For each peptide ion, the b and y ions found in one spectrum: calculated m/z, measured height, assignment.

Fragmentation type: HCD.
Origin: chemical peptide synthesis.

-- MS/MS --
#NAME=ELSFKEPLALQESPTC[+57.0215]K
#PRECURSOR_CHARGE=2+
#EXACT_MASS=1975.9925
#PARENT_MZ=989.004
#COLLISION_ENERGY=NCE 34
| peak_mz | Rel. Int. | assignment |
| --- | --- | --- |
| 1243.64 | 1000 | y11 |
| 505.24 | 739 | y4 |
| 592.28 | 509 | y5 |
| 734.37 | 351 | b6 |
| 307.14 | 350 | y2 |
| 962.46 | 257 | y8 |
| 1372.68 | 247 | y12 |
| 849.38 | 194 | y7 |
| 243.13 | 192 | b2 |
| 1033.50 | 189 | y9 |
| 330.17 | 188 | b3 |
| 721.32 | 184 | y6 |
| 408.19 | 117 | y3 |
| 1500.77 | 103 | y13 |
| 605.33 | 73 | b5 |
| 1146.58 | 68 | y10 |
| 1015.55 | 67 | b9 |
| 147.11 | 56 | y1 |
| 750.89 | 54 | y13++ |
| 867.94 | 43 | y15++ |
| 1128.63 | 33 | b10 |
| 622.32 | 31 | y11++ |
| 824.42 | 28 | y14++ |
| 1734.87 | 28 | y15 |
| 477.23 | 24 | b4 |
| 1472.76 | 24 | b13 |
| 924.48 | 23 | y16++ |
| 1256.69 | 22 | b11 |

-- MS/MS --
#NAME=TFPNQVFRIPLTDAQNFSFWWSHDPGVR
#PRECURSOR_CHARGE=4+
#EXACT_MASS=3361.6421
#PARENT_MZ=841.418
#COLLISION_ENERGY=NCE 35
| peak_mz | Rel. Int. | assignment |
| --- | --- | --- |
| 428.26 | 1000 | y4 |
| 767.38 | 140 | y7 |
| 953.46 | 118 | y8 |
| 1139.54 | 73 | y9 |
| 175.12 | 67 | y1 |
| 249.12 | 52 | b2 |
| 680.35 | 42 | y6 |
| 1373.64 | 41 | y11 |
| 543.29 | 40 | y5 |
| 340.68 | 33 | y6++ |
| 1286.61 | 31 | y10 |
| 570.27 | 25 | y9++ |
| 384.19 | 18 | y7++ |
| 477.23 | 17 | y8++ |
| 687.32 | 13 | y11++ |
| 643.81 | 12 | y10++ |
| 817.88 | 10 | y13++ |
| 990.52 | 10 | b8 |
| 1520.71 | 10 | y12 |
| 1634.75 | 10 | y13 |
| 760.86 | 8 | y12++ |
| 331.21 | 7 | y3 |
| 274.19 | 6 | y2 |
| 917.43 | 5 | y15++ |
| 346.18 | 4 | b3 |

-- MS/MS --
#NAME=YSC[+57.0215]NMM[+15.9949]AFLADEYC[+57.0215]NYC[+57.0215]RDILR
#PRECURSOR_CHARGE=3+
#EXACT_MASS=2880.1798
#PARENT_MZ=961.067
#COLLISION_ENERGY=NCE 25
| peak_mz | Rel. Int. | assignment |
| --- | --- | --- |
| 1004.46 | 1000 | y15++ |
| 1039.97 | 996 | y16++ |
| 930.92 | 796 | y14++ |
| 1113.49 | 795 | y17++ |
| 1236.03 | 579 | y19++ |
| 874.38 | 524 | y13++ |
| 1179.01 | 309 | y18++ |
| 838.86 | 223 | y12++ |
| 781.35 | 169 | y11++ |
| 1316.05 | 162 | y20++ |
| 175.12 | 126 | y1 |
| 716.83 | 118 | y10++ |
| 525.18 | 117 | b4 |
| 251.10 | 112 | b2 |
| 656.22 | 110 | b5 |
| 411.13 | 102 | b3 |

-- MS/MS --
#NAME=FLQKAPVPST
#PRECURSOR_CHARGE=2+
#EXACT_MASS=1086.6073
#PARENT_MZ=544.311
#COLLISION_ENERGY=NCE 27
| peak_mz | Rel. Int. | assignment |
| --- | --- | --- |
| 304.15 | 1000 | y3 |
| 784.47 | 965 | b7 |
| 827.46 | 286 | y8 |
| 588.35 | 215 | b5 |
| 261.16 | 158 | b2 |
| 699.40 | 125 | y7 |
| 389.22 | 77 | b3 |
| 517.31 | 76 | b4 |
| 441.27 | 73 | b8++ |
| 685.40 | 62 | b6 |
| 500.27 | 62 | y5 |
| 120.07 | 57 | y1 |
| 207.10 | 49 | y2 |
| 343.21 | 44 | b6++ |
| 968.56 | 40 | b9 |
| 470.78 | 38 | y9++ |
| 571.31 | 31 | y6 |
| 940.55 | 30 | y9 |
| 484.78 | 28 | b9++ |
| 414.23 | 19 | y8++ |
| 392.74 | 13 | b7++ |
| 403.22 | 10 | y4 |

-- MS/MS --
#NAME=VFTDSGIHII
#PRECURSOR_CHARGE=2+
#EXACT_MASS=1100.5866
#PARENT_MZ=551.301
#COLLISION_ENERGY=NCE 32
| peak_mz | Rel. Int. | assignment |
| --- | --- | --- |
| 855.46 | 1000 | y8 |
| 382.24 | 581 | y3 |
| 247.14 | 478 | b2 |
| 639.38 | 373 | y6 |
| 754.41 | 278 | y7 |
| 1002.53 | 246 | y9 |
| 552.35 | 95 | y5 |
| 245.19 | 83 | y2 |
| 348.19 | 60 | b3 |
| 132.10 | 29 | y1 |
| 495.33 | 28 | y4 |
| 429.21 | 10 | b8++ |

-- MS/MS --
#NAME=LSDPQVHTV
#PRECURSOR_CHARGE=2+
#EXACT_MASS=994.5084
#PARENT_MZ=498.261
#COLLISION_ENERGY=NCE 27
| peak_mz | Rel. Int. | assignment |
| --- | --- | --- |
| 680.37 | 1000 | y6 |
| 795.40 | 505 | y7 |
| 882.43 | 434 | y8 |
| 201.12 | 365 | b2 |
| 340.69 | 331 | y6++ |
| 356.19 | 220 | y3 |
| 398.20 | 200 | y7++ |
| 316.15 | 200 | b3 |
| 777.39 | 90 | b7 |
| 455.26 | 80 | y4 |
| 583.32 | 57 | y5 |
| 389.20 | 50 | b7++ |
| 219.13 | 49 | y2 |
| 640.33 | 25 | b6 |
| 439.72 | 22 | b8++ |
| 118.09 | 20 | y1 |
| 541.26 | 16 | b5 |
| 441.72 | 12 | y8++ |
| 292.16 | 8 | y5++ |
| 413.20 | 5 | b4 |
| 110.07 | 4 | immonium H |
| 878.44 | 4 | b8 |
| 228.13 | 2 | y4++ |

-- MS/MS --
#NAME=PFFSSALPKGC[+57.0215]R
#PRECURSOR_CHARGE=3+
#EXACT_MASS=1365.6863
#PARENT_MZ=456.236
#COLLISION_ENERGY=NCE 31
| peak_mz | Rel. Int. | assignment |
| --- | --- | --- |
| 617.32 | 1000 | y5 |
| 561.79 | 339 | y10++ |
| 309.16 | 282 | y5++ |
| 975.50 | 217 | y9 |
| 488.26 | 212 | y9++ |
| 635.32 | 182 | y11++ |
| 245.13 | 154 | b2 |
| 392.17 | 138 | y3 |
| 888.47 | 134 | y8 |
| 520.27 | 131 | y4 |
| 730.40 | 125 | y6 |
| 444.74 | 105 | y8++ |
| 801.44 | 79 | y7 |
| 637.30 | 37 | b6 |
| 175.12 | 35 | y1 |
| 365.71 | 34 | y6++ |
| 479.23 | 33 | b4 |
| 401.22 | 28 | y7++ |
| 566.26 | 19 | b5 |
| 1122.57 | 11 | y10 |
| 260.64 | 8 | y4++ |

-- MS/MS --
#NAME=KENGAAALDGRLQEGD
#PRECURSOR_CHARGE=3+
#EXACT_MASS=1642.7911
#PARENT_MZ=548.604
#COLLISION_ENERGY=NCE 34
| peak_mz | Rel. Int. | assignment |
| --- | --- | --- |
| 134.04 | 1000 | y1 |
| 642.32 | 961 | b7 |
| 889.40 | 821 | y8 |
| 571.28 | 698 | b6 |
| 191.07 | 537 | y2 |
| 774.37 | 471 | y7 |
| 662.85 | 282 | b13++ |
| 500.25 | 265 | b5 |
| 542.28 | 264 | b11++ |
| 1002.49 | 154 | y9 |
| 727.37 | 126 | b14++ |
| 258.14 | 115 | b2 |
| 870.43 | 103 | b9 |
| 429.21 | 93 | b4 |
| 755.40 | 89 | b8 |
| 598.82 | 83 | b12++ |
| 755.88 | 69 | b15++ |
| 286.15 | 62 | b6++ |
| 320.11 | 51 | y3 |
| 372.19 | 50 | b3 |
| 717.35 | 45 | y6 |
| 448.17 | 35 | y4 |
| 758.36 | 32 | y15++ |
| 250.63 | 23 | b5++ |

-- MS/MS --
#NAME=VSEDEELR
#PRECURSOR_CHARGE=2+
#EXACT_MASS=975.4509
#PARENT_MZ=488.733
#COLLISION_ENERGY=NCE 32
| peak_mz | Rel. Int. | assignment |
| --- | --- | --- |
| 877.39 | 1000 | y7 |
| 790.36 | 558 | y6 |
| 661.32 | 409 | y5 |
| 546.29 | 231 | y4 |
| 187.11 | 199 | b2 |
| 288.20 | 174 | y2 |
| 175.12 | 96 | y1 |
| 417.25 | 89 | y3 |
| 439.20 | 13 | y7++ |
| 431.18 | 7 | b4 |
| 395.68 | 3 | y6++ |
| 331.16 | 3 | y5++ |
| 316.15 | 3 | b3 |
| 689.26 | 1 | b6 |
| 560.22 | 1 | b5 |
| 273.65 | 1 | y4++ |